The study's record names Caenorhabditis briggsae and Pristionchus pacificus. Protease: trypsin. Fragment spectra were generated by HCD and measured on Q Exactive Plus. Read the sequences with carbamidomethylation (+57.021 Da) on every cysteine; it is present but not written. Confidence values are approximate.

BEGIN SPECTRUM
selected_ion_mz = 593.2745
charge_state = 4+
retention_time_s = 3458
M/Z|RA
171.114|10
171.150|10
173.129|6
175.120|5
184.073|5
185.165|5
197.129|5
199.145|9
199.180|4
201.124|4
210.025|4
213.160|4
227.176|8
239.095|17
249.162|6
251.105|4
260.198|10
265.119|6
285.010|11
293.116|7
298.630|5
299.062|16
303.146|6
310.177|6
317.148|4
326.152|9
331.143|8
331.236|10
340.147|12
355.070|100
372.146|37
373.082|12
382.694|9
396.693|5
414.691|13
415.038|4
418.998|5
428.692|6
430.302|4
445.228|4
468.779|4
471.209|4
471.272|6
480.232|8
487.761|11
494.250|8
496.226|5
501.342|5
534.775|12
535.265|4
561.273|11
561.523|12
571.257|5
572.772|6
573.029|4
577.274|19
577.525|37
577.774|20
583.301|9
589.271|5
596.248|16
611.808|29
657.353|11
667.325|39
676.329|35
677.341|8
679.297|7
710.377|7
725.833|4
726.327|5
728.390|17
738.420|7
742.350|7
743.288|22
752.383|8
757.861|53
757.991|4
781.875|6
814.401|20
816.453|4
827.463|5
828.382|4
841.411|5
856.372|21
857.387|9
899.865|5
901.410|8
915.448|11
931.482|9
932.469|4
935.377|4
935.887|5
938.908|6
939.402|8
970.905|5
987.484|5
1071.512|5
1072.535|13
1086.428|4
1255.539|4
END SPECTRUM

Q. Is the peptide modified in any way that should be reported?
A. Yes - oxidation on M3 and oxidation on M5.

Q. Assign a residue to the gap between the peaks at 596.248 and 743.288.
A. The residue mass of methionine (M) with oxidation is 147.035, which matches the gap of 147.040.

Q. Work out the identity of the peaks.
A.
- 260.198: y(2) +IK
- 331.236: y(3) +A
- 430.302: y(4) +V
- 501.342: y(5) +A
- 816.453: y(8) +DEA
- 931.482: y(9) +D
- 534.775: y(10)++ +H
- 583.301: y(11)++ +P
- 611.808: y(12)++ +G
- 676.329: y(13)++ +E
- 757.861: y(14)++ +Y
- 814.401: y(15)++ +L
- 596.248: b(4)
- 298.630: b(4)++
- 743.288: b(5) +M[Oxidation]
- 372.146: b(5)++
- 856.372: b(6) +L
- 428.692: b(6)++
- 899.865: b(14)++
- 935.377: b(15)++ +A
- 970.905: b(16)++ +A
- 667.325: y(13)-H2O++
- 303.146: b(2)-NH3
- 828.382: a(6)
- 577.274: p-CH4SO++++
- 577.525: p-CH4SO++++ iso1
- 577.774: p-CH4SO++++ iso2
- 935.887: b(15)++ iso1

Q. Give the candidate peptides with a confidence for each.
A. YRM[Oxidation]EM[Oxidation]LYEGPHDDEAAVAIK (very high)

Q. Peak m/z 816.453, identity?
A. Peak at m/z 816.453, assigned y(8): the last 8 residues (DEAAVAIK), charge 1+.

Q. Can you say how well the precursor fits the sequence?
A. Compared with the calculated m/z (593.2740), the error amounts to +0.9 ppm.